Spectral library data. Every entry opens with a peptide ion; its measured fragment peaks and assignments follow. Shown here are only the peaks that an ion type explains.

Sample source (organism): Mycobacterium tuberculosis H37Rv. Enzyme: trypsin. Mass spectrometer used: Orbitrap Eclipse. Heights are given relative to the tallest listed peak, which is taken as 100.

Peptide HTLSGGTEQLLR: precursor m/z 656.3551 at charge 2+
110.071:62.9 immonium H
158.092:3.5 y1-NH3
175.119:20.8 y1
211.119:13.9 a2
221.103:6.3 b2-H2O
239.114:59.2 b2
271.173:4.7 y2-NH3
303.128:7.4 SGGT internal
334.187:4.0 b3-H2O
421.221:4.7 b4-H2O
439.233:4.6 b4
529.351:9.3 y4
647.349:83.2 precursor-H2O++
658.395:4.9 y5
765.356:4.3 b8-H2O
816.461:8.4 y7
873.480:27.4 y8
911.424:18.8 b9
960.511:61.0 y9
1055.574:3.9 y10-H2O
1073.594:100.0 y10
1156.628:6.4 y11-H2O
1174.640:63.7 y11
Confidence: near certain

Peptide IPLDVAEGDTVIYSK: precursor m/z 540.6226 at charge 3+
129.102:21.9 y1-H2O
136.076:24.3 immonium Y
147.113:16.1 y1
183.149:17.8 a2
211.144:12.4 b2
216.135:10.4 y2-H2O
234.145:40.6 y2
326.172:42.0 PLD internal
397.209:63.4 y3
425.241:26.7 PLDV internal
439.257:21.4 b4
496.278:28.6 PLDVA internal
510.295:100.0 y4
538.326:27.8 b5
609.362:72.1 b6
625.319:13.4 PLDVAE internal
710.409:30.7 y6
738.405:16.8 b7
795.419:11.9 b8
864.453:12.2 y8-H2O
882.465:18.0 y8
910.452:20.9 b9
993.492:21.4 b10-H2O
1011.503:15.0 b10
Confidence: near certain

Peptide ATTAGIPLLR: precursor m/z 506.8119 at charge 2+
145.098:13.9 a2
173.092:16.2 b2
175.119:52.6 y1
230.113:16.7 TAG internal
242.151:15.0 AGI internal
256.129:19.5 b3-H2O
411.761:13.0 y8-H2O++
498.341:100.0 y4
668.448:75.7 y6
739.485:44.9 y7
840.532:41.2 y8
Confidence: near certain

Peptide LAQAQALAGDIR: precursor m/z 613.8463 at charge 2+
157.133:25.9 a2
175.119:100.0 y1
185.128:34.0 b2
288.203:99.4 y2
313.188:33.6 b3
460.256:24.2 y4
512.781:20.2 y10-H2O++
531.291:55.0 y5
644.373:33.5 y6
715.410:73.7 y7
843.468:69.2 y8
914.505:73.6 y9
Confidence: near certain

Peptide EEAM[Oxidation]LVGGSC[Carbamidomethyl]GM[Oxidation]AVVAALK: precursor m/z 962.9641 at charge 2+
129.102:7.1 y1-H2O
147.113:10.5 y1
219.079:12.2 AM[Oxidation] internal
312.120:19.9 b3-H2O
330.126:10.8 b3
331.233:14.2 y3
332.166:15.9 AM[Oxidation]L internal
402.273:23.3 y4
459.156:79.8 b4-H2O
477.167:29.0 b4
501.342:23.5 y5
526.251:11.1 b5-CH4SO
590.250:18.0 b5
1172.605:63.4 y13-CH4SO
1179.574:18.4 y12
1236.612:100.0 y13
1271.670:21.5 y14-CH4SO
1335.670:28.4 y14
Confidence: near certain